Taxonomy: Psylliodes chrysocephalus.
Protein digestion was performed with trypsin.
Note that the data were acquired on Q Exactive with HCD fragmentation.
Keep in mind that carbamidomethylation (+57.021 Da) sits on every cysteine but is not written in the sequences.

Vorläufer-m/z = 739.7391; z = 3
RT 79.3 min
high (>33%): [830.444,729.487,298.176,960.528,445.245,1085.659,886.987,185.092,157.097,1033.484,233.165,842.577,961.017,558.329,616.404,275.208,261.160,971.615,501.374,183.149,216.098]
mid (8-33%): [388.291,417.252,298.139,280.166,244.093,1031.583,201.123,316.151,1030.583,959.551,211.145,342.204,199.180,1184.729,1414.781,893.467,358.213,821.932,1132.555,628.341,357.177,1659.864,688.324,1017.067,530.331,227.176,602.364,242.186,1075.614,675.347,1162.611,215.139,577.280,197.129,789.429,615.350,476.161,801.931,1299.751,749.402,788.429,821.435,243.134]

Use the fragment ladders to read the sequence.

The precursor ion (m/z 739.7391, charge 3+) has a neutral mass of 2216.195 Da.

Stepping through the y ions from the C-terminus, beginning from water plus a proton (19.018):
y2 275.208: +256.190 = maybe K + K
y3 388.291: +113.083 = L/I
y4 501.374: +113.083 = L/I
y5 616.404: +115.030 = D
y6 729.487: +113.083 = L/I
y7 842.577: +113.090 = L/I
y8 971.615: +129.038 = E
y9 1085.659: +114.044 = N
y10 1184.729: +99.070 = V
y11 1299.751: +115.022 = D
y12 1414.781: +115.030 = D
Remainder from the last y ion to MH+: 802.42 = a gap (residues unknown)

Beginning at a proton (1.007), read the b ions from the N-terminus:
b2 185.092: +184.085 = a gap that could be P + S
b3 298.176: +113.084 = L/I
b4 445.245: +147.069 = F
b5 558.329: +113.084 = L/I
b6 615.350: +57.021 = G
b ion 1033.484: +418.134 = a gap (residues unknown)
b ion 1132.555: +99.071 = V

Across the two ladders, b 615.350 to the complement of y 1414.781: 188.08 = a gap that could be G + M, or S + T

These steps get as far as [184.085 Da]LFLG[188.08 Da]DDVNELLDLL[256.190 Da], leaving the gaps open. Read L as L or I.

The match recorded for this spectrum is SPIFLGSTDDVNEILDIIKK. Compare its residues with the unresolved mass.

SP accounts for the 184.085 gap (calc. 184.085).
ST accounts for the 188.08 gap (calc. 188.080).
KK accounts for the 256.190 gap (calc. 256.190).
The peptide's calculated mass is 2216.194 Da.

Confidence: 0.95
Ion assignments: 275.208 y2, 388.291 y3, 501.374 y4, 616.404 y5, 729.487 y6, 842.577 y7, 971.615 y8, 1085.659 y9, 1184.729 y10, 1299.751 y11, 1414.781 y12, 801.931 y14²⁺, 830.444 y15²⁺, 886.987 y16²⁺, 960.528 y17²⁺, 1017.067 y18²⁺, 185.092 b2, 298.176 b3, 445.245 b4, 558.329 b5, 615.350 b6, 1033.484 b10, 1132.555 b11, 821.435 y15-H2O²⁺, 821.932 y15-NH3²⁺, 280.166 b3-H2O, 157.097 a2, 417.252 a4, 530.331 a5, 183.149 internal-PI-CO, 199.180 internal-IL-CO, 211.145 internal-PI, 215.139 internal-EI-CO, 216.098 internal-NE-CO, 227.176 internal-IL, 233.165 internal-IF-CO, 242.186 internal-IK, 243.134 internal-EI, 244.093 internal-NE, 261.160 internal-IF, 342.204 internal-ILD, 357.177 internal-NEI, 358.213 internal-PIF